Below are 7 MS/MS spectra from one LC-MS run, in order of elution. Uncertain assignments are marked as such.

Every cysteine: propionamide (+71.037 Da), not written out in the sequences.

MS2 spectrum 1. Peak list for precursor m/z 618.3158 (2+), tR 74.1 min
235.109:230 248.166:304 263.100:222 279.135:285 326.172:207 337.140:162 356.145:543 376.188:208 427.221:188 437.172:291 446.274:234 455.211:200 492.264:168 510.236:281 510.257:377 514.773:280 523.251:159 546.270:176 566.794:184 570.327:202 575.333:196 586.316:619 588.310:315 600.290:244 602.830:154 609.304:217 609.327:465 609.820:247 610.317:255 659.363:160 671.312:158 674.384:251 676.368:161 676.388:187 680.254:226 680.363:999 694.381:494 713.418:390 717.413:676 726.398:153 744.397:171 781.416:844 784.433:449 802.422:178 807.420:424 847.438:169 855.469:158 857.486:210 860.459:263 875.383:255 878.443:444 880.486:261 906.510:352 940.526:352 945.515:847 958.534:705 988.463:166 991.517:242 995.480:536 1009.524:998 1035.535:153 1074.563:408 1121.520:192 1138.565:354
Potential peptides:
1. PEEVSSM[+15.9949]VLTK (0.99)
Formula: C52H90N12O20S | Share of listed intensity explained: 32% | Precursor neutral mass: 1234.617 Da
Interpreted peaks:
235.109 230 unknown
248.166 304 unknown
263.100 222 unknown
279.135 285 unknown
326.172 207 unknown
337.140 162 unknown
356.145 543 b3
376.188 208 unknown
427.221 188 a4
437.172 291 unknown
446.274 234 unknown
455.211 200 b4
492.264 168 unknown
510.236 281 unknown
510.257 377 unknown
514.773 280 unknown
523.251 159 unknown
546.270 176 unknown
566.794 184 unknown
570.327 202 unknown
575.333 196 unknown
586.316 619 precursor-CH4SO^2
588.310 315 unknown
600.290 244 unknown
602.830 154 unknown
609.304 217 precursor-H2O^2
609.327 465 unknown
609.820 247 unknown
610.317 255 unknown
659.363 160 unknown
671.312 158 unknown
674.384 251 unknown
676.368 161 y6-H2O
676.388 187 unknown
680.254 226 unknown
680.363 999 unknown
694.381 494 y6
713.418 390 unknown
717.413 676 y7-CH4SO
726.398 153 unknown
744.397 171 unknown
781.416 844 y7
784.433 449 unknown
802.422 178 unknown
807.420 424 unknown
847.438 169 unknown
855.469 158 unknown
857.486 210 unknown
860.459 263 unknown
875.383 255 b8
878.443 444 unknown
880.486 261 y8
906.510 352 unknown
940.526 352 unknown
945.515 847 unknown
958.534 705 unknown
988.463 166 b9
991.517 242 y9-H2O
995.480 536 unknown
1009.524 998 y9
1035.535 153 unknown
1074.563 408 y10-CH4SO
1121.520 192 unknown
1138.565 354 y10

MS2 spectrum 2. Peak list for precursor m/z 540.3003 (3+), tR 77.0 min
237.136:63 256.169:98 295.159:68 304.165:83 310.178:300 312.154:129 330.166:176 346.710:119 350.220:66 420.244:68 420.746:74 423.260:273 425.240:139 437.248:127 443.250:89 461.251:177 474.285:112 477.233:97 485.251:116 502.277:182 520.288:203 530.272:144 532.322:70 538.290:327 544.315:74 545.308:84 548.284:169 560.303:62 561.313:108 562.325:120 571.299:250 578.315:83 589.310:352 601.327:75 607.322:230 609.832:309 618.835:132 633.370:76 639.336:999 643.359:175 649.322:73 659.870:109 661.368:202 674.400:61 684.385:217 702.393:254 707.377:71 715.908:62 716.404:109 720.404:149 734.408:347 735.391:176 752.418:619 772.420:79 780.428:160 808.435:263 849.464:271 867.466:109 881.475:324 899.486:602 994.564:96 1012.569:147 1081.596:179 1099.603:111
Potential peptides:
1. ST[-18.0106]LVHSLFLTDLYK (0.35)
2. S[-18.0106]TLVHSLFLTDLYK (0.25)
3. STLVHS[-18.0106]LFLTDLYK (0.15)
The fragments leave the site open.
Precursor neutral mass: 1617.879 Da
Interpreted peaks for the first candidate:
237.136 63 internal VH
256.169 98 a3
295.159 68 b6-H2O^2
304.165 83 b6^2
310.178 300 y2
312.154 129 internal LTD-H2O
330.166 176 internal LTD
346.710 119 unknown
350.220 66 internal LVH
420.244 68 unknown
420.746 74 unknown
423.260 273 y3
425.240 139 b8-H2O^2
437.248 127 internal LVHS
443.250 89 internal LTDL
461.251 177 unknown
474.285 112 unknown
477.233 97 internal FLTD
485.251 116 internal HSLF
502.277 182 b5-H2O
520.288 203 b5
530.272 144 unknown
532.322 70 unknown
538.290 327 y4
544.315 74 unknown
545.308 84 unknown
548.284 169 unknown
560.303 62 unknown
561.313 108 unknown
562.325 120 unknown
571.299 250 unknown
578.315 83 unknown
589.310 352 b6-H2O
601.327 75 unknown
607.322 230 b6
609.832 309 y10-H2O^2
618.835 132 y10^2
633.370 76 unknown
639.336 999 y5
643.359 175 unknown
649.322 73 unknown
659.870 109 unknown
661.368 202 unknown
674.400 61 unknown
684.385 217 unknown
702.393 254 b7-H2O
707.377 71 unknown
715.908 62 y12-H2O^2
716.404 109 y12-NH3^2
720.404 149 b7
734.408 347 y6-H2O
735.391 176 y6-NH3
752.418 619 y6
772.420 79 unknown
780.428 160 unknown
808.435 263 unknown
849.464 271 b8-H2O
867.466 109 b8
881.475 324 y7-H2O
899.486 602 y7
994.564 96 y8-H2O
1012.569 147 y8
1081.596 179 b10
1099.603 111 y9

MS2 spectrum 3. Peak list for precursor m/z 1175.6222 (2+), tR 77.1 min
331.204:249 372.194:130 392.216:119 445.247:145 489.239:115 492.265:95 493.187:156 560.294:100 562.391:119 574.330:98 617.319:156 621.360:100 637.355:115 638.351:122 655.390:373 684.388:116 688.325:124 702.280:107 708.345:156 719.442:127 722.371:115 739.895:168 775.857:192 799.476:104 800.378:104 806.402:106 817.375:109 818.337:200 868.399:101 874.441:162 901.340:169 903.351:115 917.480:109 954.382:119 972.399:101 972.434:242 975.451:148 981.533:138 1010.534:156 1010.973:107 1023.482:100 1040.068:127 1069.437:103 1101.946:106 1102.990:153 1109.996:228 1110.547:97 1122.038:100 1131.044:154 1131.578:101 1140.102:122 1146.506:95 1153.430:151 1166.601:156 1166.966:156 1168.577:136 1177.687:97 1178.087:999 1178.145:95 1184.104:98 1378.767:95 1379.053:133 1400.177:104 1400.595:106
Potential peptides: no peptide assigned
Precursor neutral mass: 2349.230 Da

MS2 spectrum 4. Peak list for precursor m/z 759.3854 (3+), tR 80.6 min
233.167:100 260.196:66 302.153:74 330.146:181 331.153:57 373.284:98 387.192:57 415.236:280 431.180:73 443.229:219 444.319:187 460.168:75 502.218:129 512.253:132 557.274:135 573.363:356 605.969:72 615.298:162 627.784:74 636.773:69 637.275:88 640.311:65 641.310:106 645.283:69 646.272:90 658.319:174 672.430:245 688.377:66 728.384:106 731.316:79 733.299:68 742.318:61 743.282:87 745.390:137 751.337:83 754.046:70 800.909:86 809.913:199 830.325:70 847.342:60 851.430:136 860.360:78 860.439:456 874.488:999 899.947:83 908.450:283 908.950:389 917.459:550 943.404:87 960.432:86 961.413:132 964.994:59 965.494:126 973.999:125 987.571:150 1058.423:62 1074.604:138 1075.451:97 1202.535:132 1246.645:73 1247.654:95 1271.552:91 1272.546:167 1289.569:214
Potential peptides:
1. [-18.0106]-EAFLNTEDKGDSLDSVEALIK (0.70)
Precursor neutral mass: 2275.134 Da
Interpreted peaks:
233.167 100 unknown
260.196 66 y2
302.153 74 a3
330.146 181 b3
331.153 57 unknown
373.284 98 y3
387.192 57 unknown
415.236 280 a4
431.180 73 internal DSLD
443.229 219 b4
444.319 187 y4
460.168 75 internal NTED
502.218 129 unknown
512.253 132 unknown
557.274 135 b5
573.363 356 y5
605.969 72 unknown
615.298 162 unknown
627.784 74 unknown
636.773 69 b12-NH3^2
637.275 88 b12-NH3^2 isotope
640.311 65 b6-H2O
641.310 106 unknown
645.283 69 b12^2
646.272 90 unknown
658.319 174 b6
672.430 245 y6
688.377 66 unknown
728.384 106 unknown
731.316 79 unknown
733.299 68 unknown
742.318 61 unknown
743.282 87 unknown
745.390 137 y14^2
751.337 83 unknown
754.046 70 unknown
800.909 86 y15-H2O^2
809.913 199 y15^2
830.325 70 unknown
847.342 60 unknown
851.430 136 y16-H2O^2
860.360 78 unknown
860.439 456 y16^2
874.488 999 y8
899.947 83 unknown
908.450 283 y17-H2O^2
908.950 389 y17-NH3^2
917.459 550 y17^2
943.404 87 unknown
960.432 86 unknown
961.413 132 unknown
964.994 59 y18-H2O^2
965.494 126 y18-NH3^2
973.999 125 y18^2
987.571 150 y9
1058.423 62 unknown
1074.604 138 y10
1075.451 97 unknown
1202.535 132 b11
1246.645 73 y12
1247.654 95 y12 isotope
1271.552 91 b12-H2O
1272.546 167 b12-NH3
1289.569 214 b12

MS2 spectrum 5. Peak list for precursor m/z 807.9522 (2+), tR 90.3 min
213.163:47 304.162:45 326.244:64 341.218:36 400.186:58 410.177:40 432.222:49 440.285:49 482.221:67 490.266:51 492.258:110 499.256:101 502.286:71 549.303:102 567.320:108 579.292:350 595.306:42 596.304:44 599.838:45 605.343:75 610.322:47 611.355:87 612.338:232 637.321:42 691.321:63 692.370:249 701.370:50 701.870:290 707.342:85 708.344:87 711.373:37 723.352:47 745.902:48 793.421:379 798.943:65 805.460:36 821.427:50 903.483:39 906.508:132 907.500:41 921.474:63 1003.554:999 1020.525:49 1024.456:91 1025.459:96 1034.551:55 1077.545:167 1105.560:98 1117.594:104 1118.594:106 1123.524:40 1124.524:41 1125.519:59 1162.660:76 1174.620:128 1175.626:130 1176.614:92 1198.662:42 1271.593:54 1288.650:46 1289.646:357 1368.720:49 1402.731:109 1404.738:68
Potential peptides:
1. LVIN[+0.9840]GNPITIFQER (0.80)
2. LVINGN[+0.9840]PITIFQER (0.15)
The fragments leave the site open.
Precursor neutral mass: 1613.890 Da
Interpreted peaks for the first candidate:
213.163 47 b2
304.162 45 y2
326.244 64 b3
341.218 36 unknown
400.186 58 internal IN[+0.9840]GN
410.177 40 unknown
432.222 49 y3
440.285 49 unknown
482.221 67 unknown
490.266 51 internal TIFQ
492.258 110 unknown
499.256 101 unknown
502.286 71 y8^2
549.303 102 unknown
567.320 108 unknown
579.292 350 y4
595.306 42 b6-NH3
596.304 44 unknown
599.838 45 unknown
605.343 75 unknown
610.322 47 unknown
611.355 87 unknown
612.338 232 b6
637.321 42 unknown
691.321 63 unknown
692.370 249 y5
701.370 50 unknown
701.870 290 y12^2
707.342 85 unknown
708.344 87 unknown
711.373 37 unknown
723.352 47 unknown
745.902 48 unknown
793.421 379 y6
798.943 65 precursor-H2O^2
805.460 36 b8-NH3
821.427 50 unknown
903.483 39 unknown
906.508 132 y7
907.500 41 unknown
921.474 63 unknown
1003.554 999 y8
1020.525 49 unknown
1024.456 91 unknown
1025.459 96 unknown
1034.551 55 unknown
1077.545 167 unknown
1105.560 98 unknown
1117.594 104 y9
1118.594 106 y9 isotope
1123.524 40 unknown
1124.524 41 unknown
1125.519 59 unknown
1162.660 76 unknown
1174.620 128 y10
1175.626 130 y10 isotope
1176.614 92 unknown
1198.662 42 unknown
1271.593 54 unknown
1288.650 46 unknown
1289.646 357 y11
1368.720 49 unknown
1402.731 109 y12
1404.738 68 unknown

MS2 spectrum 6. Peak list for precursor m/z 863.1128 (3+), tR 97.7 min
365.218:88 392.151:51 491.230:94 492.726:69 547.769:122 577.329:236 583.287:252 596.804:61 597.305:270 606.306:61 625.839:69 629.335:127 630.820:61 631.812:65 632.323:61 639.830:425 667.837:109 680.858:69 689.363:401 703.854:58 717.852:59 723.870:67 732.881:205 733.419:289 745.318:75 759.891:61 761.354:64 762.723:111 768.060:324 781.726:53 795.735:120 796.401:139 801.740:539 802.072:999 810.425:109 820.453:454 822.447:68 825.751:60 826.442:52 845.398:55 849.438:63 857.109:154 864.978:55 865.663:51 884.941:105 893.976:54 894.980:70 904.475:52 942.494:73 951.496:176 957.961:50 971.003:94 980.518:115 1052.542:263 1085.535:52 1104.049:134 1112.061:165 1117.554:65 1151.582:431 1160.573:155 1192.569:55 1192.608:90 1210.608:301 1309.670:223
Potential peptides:
1. LATPTYGD[-18.0106]LNHLVSATMSGVTTSLR (0.80)
2. LAT[-18.0106]PTYGDLNHLVSATMSGVTTSLR (0.05)
The fragments leave the site open.
Precursor neutral mass: 2586.317 Da
Interpreted peaks for the first candidate:
365.218 88 b4-H2O
392.151 51 unknown
491.230 94 unknown
492.726 69 unknown
547.769 122 unknown
577.329 236 y5
583.287 252 b11^2
596.804 61 y12-H2O^2
597.305 270 y12-NH3^2
606.306 61 unknown
625.839 69 unknown
629.335 127 b6-H2O
630.820 61 b12-H2O^2
631.812 65 unknown
632.323 61 unknown
639.830 425 b12^2
667.837 109 unknown
680.858 69 b13-NH3^2
689.363 401 b13^2
703.854 58 unknown
717.852 59 unknown
723.870 67 b14-H2O^2
732.881 205 b14^2
733.419 289 y7
745.318 75 unknown
759.891 61 b15-NH3^2
761.354 64 unknown
762.723 111 unknown
768.060 324 y22^3
781.726 53 unknown
795.735 120 unknown
796.401 139 unknown
801.740 539 y23^3
802.072 999 y23^3 isotope
810.425 109 unknown
820.453 454 y8
822.447 68 unknown
825.751 60 unknown
826.442 52 unknown
845.398 55 unknown
849.438 63 unknown
857.109 154 precursor-H2O^3
864.978 55 unknown
865.663 51 unknown
884.941 105 unknown
893.976 54 y17^2
894.980 70 unknown
904.475 52 unknown
942.494 73 y18^2
951.496 176 y9
957.961 50 unknown
971.003 94 y19^2
980.518 115 unknown
1052.542 263 y10
1085.535 52 unknown
1104.049 134 unknown
1112.061 165 unknown
1117.554 65 unknown
1151.582 431 y22^2
1160.573 155 unknown
1192.569 55 unknown
1192.608 90 y12-H2O
1210.608 301 y12
1309.670 223 y13

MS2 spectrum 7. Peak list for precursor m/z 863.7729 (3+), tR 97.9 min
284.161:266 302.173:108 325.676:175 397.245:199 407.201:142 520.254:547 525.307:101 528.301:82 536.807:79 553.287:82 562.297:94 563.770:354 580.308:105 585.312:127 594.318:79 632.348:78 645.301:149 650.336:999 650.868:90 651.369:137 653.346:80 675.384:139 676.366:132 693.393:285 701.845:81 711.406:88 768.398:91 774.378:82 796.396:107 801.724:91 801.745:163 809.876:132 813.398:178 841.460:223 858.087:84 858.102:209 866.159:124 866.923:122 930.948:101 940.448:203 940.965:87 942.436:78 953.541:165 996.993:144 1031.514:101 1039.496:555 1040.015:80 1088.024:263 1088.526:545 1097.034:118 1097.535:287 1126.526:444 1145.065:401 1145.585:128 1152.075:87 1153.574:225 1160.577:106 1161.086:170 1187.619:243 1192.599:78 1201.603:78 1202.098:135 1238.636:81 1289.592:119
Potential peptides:
1. ST[-18.0106]LINSLFLTDLYSPEYPGPSHR (0.50)
2. S[-18.0106]TLINSLFLTDLYSPEYPGPSHR (0.35)
The fragments leave the site open.
Precursor neutral mass: 2588.297 Da
Interpreted peaks for the first candidate:
284.161 266 b3
302.173 108 unknown
325.676 175 y6^2
397.245 199 b4
407.201 142 y7^2
520.254 547 y9^2
525.307 101 unknown
528.301 82 unknown
536.807 79 unknown
553.287 82 y5
562.297 94 unknown
563.770 354 y10^2
580.308 105 b6-H2O
585.312 127 unknown
594.318 79 unknown
632.348 78 unknown
645.301 149 y11^2
650.336 999 y6
650.868 90 unknown
651.369 137 unknown
653.346 80 unknown
675.384 139 unknown
676.366 132 unknown
693.393 285 b7-H2O
701.845 81 y12^2
711.406 88 b7
768.398 91 unknown
774.378 82 unknown
796.396 107 unknown
801.724 91 unknown
801.745 163 unknown
809.876 132 y14^2
813.398 178 y7
841.460 223 b8-NH3
858.087 84 unknown
858.102 209 precursor-NH3^3
866.159 124 unknown
866.923 122 unknown
930.948 101 y16-H2O^2
940.448 203 unknown
940.965 87 unknown
942.436 78 y8
953.541 165 b9-H2O
996.993 144 unknown
1031.514 101 y18-NH3^2
1039.496 555 y9
1040.015 80 y18^2
1088.024 263 y19-H2O^2
1088.526 545 y19-NH3^2
1097.034 118 y19^2
1097.535 287 y19^2 isotope
1126.526 444 y10
1145.065 401 y20-NH3^2
1145.585 128 unknown
1152.075 87 unknown
1153.574 225 y20^2
1160.577 106 unknown
1161.086 170 unknown
1187.619 243 b11
1192.599 78 unknown
1201.603 78 y21-NH3^2
1202.098 135 y21-NH3^2 isotope
1238.636 81 unknown
1289.592 119 y11

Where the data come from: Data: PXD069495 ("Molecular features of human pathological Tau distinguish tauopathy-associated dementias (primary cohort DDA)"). The biological source of the sample is Homo sapiens. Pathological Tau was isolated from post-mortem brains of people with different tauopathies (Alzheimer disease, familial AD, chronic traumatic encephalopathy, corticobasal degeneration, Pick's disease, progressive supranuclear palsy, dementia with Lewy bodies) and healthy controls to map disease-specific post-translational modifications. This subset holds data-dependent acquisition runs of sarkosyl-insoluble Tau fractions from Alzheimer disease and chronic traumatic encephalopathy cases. Sample details: material: cerebral cortex; clinical group: chronic traumatic encephalopathy; extract: sarkosyl-insoluble fraction. For digestion, trypsin was used. Spectrometer: timsTOF Pro.